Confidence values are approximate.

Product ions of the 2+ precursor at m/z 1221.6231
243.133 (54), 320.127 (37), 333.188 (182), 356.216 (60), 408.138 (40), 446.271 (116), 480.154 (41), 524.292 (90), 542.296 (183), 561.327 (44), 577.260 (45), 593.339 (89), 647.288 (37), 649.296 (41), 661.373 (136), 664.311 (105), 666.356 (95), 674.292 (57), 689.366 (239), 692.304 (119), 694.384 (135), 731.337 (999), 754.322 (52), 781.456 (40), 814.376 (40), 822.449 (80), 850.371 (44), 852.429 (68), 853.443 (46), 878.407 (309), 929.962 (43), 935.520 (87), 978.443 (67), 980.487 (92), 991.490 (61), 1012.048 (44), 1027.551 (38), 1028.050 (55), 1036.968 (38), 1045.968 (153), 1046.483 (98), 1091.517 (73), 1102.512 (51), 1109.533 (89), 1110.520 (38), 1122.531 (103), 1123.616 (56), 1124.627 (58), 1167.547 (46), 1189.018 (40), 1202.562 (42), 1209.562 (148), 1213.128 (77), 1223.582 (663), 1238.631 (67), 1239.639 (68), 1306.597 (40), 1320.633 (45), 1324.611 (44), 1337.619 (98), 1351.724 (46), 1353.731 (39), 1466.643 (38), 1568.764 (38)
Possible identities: none found
Precursor neutral mass: 2441.232 Da

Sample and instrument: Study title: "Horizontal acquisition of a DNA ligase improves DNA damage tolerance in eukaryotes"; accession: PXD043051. Sample origin: Adineta vaga. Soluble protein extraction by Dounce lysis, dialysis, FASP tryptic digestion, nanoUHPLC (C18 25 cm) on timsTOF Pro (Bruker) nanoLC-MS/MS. The peptides result from digestion with trypsin. Tandem mass spectra were obtained on timsTOF Pro.